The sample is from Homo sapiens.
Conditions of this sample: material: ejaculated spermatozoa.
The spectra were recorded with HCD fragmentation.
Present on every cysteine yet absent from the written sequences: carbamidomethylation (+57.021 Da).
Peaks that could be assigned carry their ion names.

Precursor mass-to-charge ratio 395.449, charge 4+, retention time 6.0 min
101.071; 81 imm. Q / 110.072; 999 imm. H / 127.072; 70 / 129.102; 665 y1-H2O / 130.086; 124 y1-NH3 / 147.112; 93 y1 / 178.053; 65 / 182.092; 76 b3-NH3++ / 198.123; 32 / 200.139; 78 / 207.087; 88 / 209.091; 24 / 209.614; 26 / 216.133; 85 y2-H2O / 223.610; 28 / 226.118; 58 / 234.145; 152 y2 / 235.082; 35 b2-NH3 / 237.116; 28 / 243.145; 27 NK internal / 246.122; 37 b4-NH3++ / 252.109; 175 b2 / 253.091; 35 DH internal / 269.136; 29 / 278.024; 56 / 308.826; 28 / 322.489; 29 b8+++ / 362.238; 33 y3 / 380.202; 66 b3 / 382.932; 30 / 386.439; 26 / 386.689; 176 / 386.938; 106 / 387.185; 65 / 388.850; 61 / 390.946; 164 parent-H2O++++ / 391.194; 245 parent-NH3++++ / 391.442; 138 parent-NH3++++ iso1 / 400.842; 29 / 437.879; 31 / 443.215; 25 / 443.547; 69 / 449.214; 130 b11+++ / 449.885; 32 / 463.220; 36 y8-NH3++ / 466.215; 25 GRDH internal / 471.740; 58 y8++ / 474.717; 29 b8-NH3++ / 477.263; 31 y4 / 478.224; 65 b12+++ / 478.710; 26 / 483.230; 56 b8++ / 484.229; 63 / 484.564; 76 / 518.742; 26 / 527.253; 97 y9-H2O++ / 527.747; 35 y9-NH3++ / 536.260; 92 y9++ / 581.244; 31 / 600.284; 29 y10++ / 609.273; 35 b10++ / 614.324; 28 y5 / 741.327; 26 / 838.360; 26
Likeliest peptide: HNKQEGRDHDKSK
ID confidence: 0.99
Alternative assignments: none in contention
Molecular formula: C63H103N25O23
Cleavages seen: 9 of 12
Species: Homo sapiens
Observed mass: 1577.767 Da
Order not fixed by the main ion series: H1-N2, G6-D8